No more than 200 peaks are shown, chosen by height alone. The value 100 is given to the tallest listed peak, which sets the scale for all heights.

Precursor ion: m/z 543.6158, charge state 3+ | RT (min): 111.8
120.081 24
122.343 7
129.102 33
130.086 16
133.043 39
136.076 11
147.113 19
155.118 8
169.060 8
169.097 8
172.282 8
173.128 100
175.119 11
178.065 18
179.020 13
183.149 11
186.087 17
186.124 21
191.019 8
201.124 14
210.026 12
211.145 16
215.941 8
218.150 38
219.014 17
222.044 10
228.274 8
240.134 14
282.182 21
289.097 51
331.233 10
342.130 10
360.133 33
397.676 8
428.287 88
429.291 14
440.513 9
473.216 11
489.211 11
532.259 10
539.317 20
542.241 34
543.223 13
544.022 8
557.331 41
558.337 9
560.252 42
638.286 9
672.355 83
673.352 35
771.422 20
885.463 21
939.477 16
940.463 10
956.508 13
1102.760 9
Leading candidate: SLC[+57.0215]QALANVDEPLAK, secure
PTMs: carbamidomethylation on C3
Elemental formula: C69H117N19O24S
Theoretical neutral mass: 1627.8240 Da
Error: +1.0 ppm
Matched intensity: 74%
Bond coverage: 12 of 14
Source protein: Uncharacterized protein (LtaPh_0704600, A0A640K9I7)
Neutral mass: 1627.826 Da
Order taken from the database: S1-L2, C3-Q4
Peak assignments: y1-18 129.102, y1-17 130.086, immonium C(cam) 133.043, y1 147.113, a2 173.128, internal-PL-28 183.149, internal-AN 186.087, b2 201.124, internal-PL 211.145, y2 218.150, internal-PLA 282.182, internal-C[+57.0215]Q 289.097, y3 331.233, internal-DEP 342.130, internal-C[+57.0215]QA 360.133, y4 428.287, y4 M+1 429.291, internal-LC[+57.0215]QA 473.216, b4 489.211, a5 532.259, y5-18 539.317, y5 557.331, y5 M+1 558.337, b5 560.252, y6 672.355, y6 M+1 673.352, y7 771.422, y8 885.463, b9-18 939.477, b9-17 940.463, y9 956.508

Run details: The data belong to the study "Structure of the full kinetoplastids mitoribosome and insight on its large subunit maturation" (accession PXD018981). The study's record names Leishmania tarentolae and Trypanosoma cruzi cruzi. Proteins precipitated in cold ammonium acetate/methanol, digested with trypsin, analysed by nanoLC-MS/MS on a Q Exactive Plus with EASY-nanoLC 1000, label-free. Digested with trypsin.